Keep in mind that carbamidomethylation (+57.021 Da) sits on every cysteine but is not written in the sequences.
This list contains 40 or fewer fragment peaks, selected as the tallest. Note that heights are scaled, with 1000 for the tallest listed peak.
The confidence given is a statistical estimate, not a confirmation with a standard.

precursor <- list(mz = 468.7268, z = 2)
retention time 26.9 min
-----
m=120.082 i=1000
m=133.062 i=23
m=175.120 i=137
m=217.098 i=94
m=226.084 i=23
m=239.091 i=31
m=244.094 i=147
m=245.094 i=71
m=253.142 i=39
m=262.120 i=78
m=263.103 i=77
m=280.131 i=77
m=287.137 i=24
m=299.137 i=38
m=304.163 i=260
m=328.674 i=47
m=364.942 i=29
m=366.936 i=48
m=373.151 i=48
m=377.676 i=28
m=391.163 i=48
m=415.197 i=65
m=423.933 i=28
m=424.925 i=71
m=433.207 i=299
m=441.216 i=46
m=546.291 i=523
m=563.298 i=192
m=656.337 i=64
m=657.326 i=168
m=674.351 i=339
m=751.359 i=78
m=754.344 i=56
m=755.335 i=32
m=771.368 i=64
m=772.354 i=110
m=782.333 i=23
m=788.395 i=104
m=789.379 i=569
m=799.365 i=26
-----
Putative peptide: FN(deam)QLEER
Confidence: near certain, 99%
Other possibilities: none found
PTMs: deamidation on N2; Mass error: +4.5 ppm; Explained intensity: 78%; Backbone bonds with an ion: 6 of 6; Measured neutral mass: 935.439 Da
Matched peaks:
F immonium: 120.08
y1: 175.12
int N(deam)Q: 244.09
b2-H2O: 245.09
b2: 263.10
y2-NH3: 287.14
y2: 304.16
y5-H2O²⁺: 328.67
b3-H2O: 373.15
b3: 391.16
y3-H2O: 415.20
y3: 433.21
y4: 546.29
y5-H2O: 656.34
y5-NH3: 657.33
y5: 674.35
y6-H2O: 771.37
y6-NH3: 772.35
y6: 789.38

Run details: Sample organism: Homo sapiens. Cleavage enzyme: trypsin. Fragmentation: HCD.